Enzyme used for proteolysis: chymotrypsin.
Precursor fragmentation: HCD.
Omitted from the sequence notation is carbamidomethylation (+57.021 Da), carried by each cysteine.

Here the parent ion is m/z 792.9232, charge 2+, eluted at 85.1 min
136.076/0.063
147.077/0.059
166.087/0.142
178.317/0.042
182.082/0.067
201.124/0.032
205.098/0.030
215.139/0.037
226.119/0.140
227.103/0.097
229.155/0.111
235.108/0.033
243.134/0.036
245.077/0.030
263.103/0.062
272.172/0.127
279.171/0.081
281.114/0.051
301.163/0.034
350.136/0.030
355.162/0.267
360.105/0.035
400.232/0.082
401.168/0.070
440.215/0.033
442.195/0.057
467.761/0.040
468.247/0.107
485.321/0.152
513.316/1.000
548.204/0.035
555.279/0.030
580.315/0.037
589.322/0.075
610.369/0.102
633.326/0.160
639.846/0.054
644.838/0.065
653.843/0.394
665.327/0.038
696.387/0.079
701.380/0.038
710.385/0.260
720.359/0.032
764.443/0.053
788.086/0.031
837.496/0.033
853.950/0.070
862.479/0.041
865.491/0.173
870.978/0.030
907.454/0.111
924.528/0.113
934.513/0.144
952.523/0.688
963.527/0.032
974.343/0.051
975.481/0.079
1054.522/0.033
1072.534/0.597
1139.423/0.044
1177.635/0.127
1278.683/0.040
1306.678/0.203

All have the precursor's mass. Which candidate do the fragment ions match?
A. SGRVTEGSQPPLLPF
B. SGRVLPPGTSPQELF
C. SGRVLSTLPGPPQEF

SGRVLPPGTSPQELF, option B.

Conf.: very strong, 99%
Peak labels:
166.087 → y1
215.139 → int. EL-CO
226.119 → int. PQ
243.134 → int. EL
279.171 → y2
301.163 → b3
355.162 → int. PQE
400.232 → b4
440.215 → int. PPGTS
442.195 → int. SPQE
467.761 → b10-H2O++
468.247 → int. PQEL
485.321 → a5
513.316 → b5
580.315 → b12-H2O++
589.322 → b12++
610.369 → b6
633.326 → y5
644.838 → b13-H2O++
653.843 → b13++
701.380 → b14-H2O++
710.385 → b14++
720.359 → y6
764.443 → b8
837.496 → a9
865.491 → b9
924.528 → a10
934.513 → b10-H2O
952.523 → b10
975.481 → y9
1054.522 → y10-H2O
1072.534 → y10
1177.635 → b12
1278.683 → a13
1306.678 → b13